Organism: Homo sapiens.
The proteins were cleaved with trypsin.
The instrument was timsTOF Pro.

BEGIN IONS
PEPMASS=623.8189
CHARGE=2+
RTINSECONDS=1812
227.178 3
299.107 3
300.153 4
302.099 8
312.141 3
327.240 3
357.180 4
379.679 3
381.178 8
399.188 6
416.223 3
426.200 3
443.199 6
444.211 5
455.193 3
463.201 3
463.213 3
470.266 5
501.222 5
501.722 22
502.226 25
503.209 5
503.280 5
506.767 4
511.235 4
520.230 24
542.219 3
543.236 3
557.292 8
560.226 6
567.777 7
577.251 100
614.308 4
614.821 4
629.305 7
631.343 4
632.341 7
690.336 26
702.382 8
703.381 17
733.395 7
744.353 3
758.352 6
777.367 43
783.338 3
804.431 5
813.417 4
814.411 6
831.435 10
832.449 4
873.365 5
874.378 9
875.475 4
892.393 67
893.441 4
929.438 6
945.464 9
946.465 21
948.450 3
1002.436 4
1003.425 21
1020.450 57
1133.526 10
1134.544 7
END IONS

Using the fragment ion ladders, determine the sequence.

The precursor has m/z 623.8189 and charge 2+, which gives a neutral mass of 1245.623 Da.

y series from the C-terminal end, starting value H2O + H+ (19.018):
y? 463.213: +444.195 = a gap (residues unknown)
y? 520.230: +57.017 = G
y? 577.251: +57.021 = G
y? 690.336: +113.085 = L/I
y? 777.367: +87.031 = S
y? 892.393: +115.026 = D
y? 1020.450: +128.057 = Q
y? 1133.526: +113.076 = L/I
From the final y ion to the whole peptide (MH+): 113.10 = L/I

In the b series, reading runs from the N-terminus and begins at a proton (1.007):
b2 227.178: +226.171 = a gap consistent with L/I + L/I
b4 470.266: +243.088 = a mass that would fit D + Q, or E + N, or G + W
b5 557.292: +87.026 = S

Together the steps give LLQDSLGG<gap 444.195>, with each open stretch written as its mass. L is written for L/I.

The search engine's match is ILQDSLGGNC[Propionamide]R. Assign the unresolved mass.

444.195 = NC[Propionamide]R (calculated 444.190)
The whole peptide comes to 1245.614 Da, against 1245.623 measured.

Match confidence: 99%
Marked peaks: 463.21 = y3, 520.23 = y4, 577.25 = y5, 690.34 = y6, 777.37 = y7, 892.39 = y8, 1020.45 = y9, 1133.53 = y10, 227.18 = b2, 470.27 = b4, 557.29 = b5, 503.21 = y4-NH3, 560.23 = y5-NH3, 874.38 = y8-H2O, 1002.44 = y9-H2O, 1003.43 = y9-NH3, 501.72 = y9-H2O^2, 327.24 = a3, 357.18 = internal-LQD, 444.21 = internal-LQDS, 502.23 = y9-H2O^2 M+1
Likely co-fragmented peptide: DALDQAQQVEK, charge 2, m/z 622.82; its peaks: 300.15 = b3, 503.28 = y4, 631.34 = y5, 702.38 = y6, 945.46 = y8